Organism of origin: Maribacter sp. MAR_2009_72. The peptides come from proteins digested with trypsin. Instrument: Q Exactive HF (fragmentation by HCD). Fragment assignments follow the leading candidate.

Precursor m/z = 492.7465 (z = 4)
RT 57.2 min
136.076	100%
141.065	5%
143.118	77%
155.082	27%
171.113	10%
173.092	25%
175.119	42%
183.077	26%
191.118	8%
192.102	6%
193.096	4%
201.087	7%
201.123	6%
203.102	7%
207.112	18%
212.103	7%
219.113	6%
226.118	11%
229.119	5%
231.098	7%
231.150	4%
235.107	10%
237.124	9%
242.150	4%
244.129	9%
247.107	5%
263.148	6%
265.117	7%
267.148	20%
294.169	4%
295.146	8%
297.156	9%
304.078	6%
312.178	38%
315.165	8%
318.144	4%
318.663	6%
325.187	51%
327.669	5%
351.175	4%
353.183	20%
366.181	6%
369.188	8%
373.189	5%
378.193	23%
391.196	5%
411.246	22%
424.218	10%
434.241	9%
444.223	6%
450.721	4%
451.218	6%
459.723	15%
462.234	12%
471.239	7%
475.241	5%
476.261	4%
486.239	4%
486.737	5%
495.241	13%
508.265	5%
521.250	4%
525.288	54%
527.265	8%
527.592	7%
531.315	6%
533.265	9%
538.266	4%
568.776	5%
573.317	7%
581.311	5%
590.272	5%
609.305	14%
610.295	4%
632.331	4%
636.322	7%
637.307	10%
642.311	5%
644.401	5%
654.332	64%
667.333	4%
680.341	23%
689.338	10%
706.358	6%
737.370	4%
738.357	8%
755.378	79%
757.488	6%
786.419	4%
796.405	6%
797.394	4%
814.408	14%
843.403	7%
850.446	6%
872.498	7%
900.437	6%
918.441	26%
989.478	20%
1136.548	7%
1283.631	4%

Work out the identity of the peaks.
m/z 175.12: y1 +R
m/z 312.18: y2 +H
m/z 411.25: y3 +V
m/z 525.29: y4 +N
m/z 263.15: y4^2+
m/z 654.33: y5 +E
m/z 327.67: y5^2+
m/z 755.38: y6 +T
m/z 378.19: y6^2+
m/z 918.44: y7 +Y
m/z 459.72: y7^2+
m/z 989.48: y8 +A
m/z 495.24: y8^2+
m/z 1136.55: y9 +F
m/z 568.78: y9^2+
m/z 642.31: y10^2+ +F
m/z 706.36: y11^2+ +K
m/z 471.24: y11^3+
m/z 533.27: y13^3+ +AD
m/z 201.09: b2 +EA
m/z 294.17: y2-H2O
m/z 508.27: y4-NH3
m/z 636.32: y5-H2O
m/z 637.31: y5-NH3
m/z 318.66: y5-H2O^2+
m/z 737.37: y6-H2O
m/z 738.36: y6-NH3
m/z 369.19: y6-H2O^2+
m/z 900.44: y7-H2O
m/z 450.72: y7-H2O^2+
m/z 486.24: y8-H2O^2+
m/z 183.08: b2-H2O
m/z 353.18: b4-H2O
m/z 424.22: b5-H2O
m/z 814.41: b8-H2O
m/z 173.09: a2
m/z 143.12: internal-GI-CO
m/z 171.11: internal-GI
m/z 191.12: internal-FA-CO
m/z 203.10: internal-TE-CO
m/z 207.11: internal-AY-CO
m/z 219.11: internal-FA
m/z 231.10: internal-TE
m/z 235.11: internal-AY
m/z 237.12: internal-YT-CO
m/z 242.15: internal-AGI
m/z 244.13: internal-DK
m/z 247.11: internal-YT-H2O
m/z 265.12: internal-YT
m/z 267.15: internal-FF-CO
m/z 295.15: internal-FF
m/z 315.17: internal-ADK
m/z 351.18: internal-NVH
m/z 366.18: internal-FFA
m/z 391.20: internal-DKF
m/z 462.23: internal-ADKF
m/z 538.27: internal-DKFF
m/z 136.08: immonium Y
m/z 486.74: y8-H2O^2+ 13C

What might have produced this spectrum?
#1 EAGIADKFFAYTENVHR 0.99

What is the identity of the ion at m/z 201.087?
The identity of the m/z 201.087 peak is b2: the first 2 residues (EA), charge 1+.

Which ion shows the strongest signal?
The m/z 136.076 peak is immonium Y, meaning the immonium ion of tyrosine.

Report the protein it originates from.
D-3-phosphoglycerate dehydrogenase (SAMN05192545_1099, A0ABY0U902, Maribacter dokdonensis), residues 185 to 201 (not unique: other genes encoding it, 3).

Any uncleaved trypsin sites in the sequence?
Yes, 1; the enzyme did not cut after K7.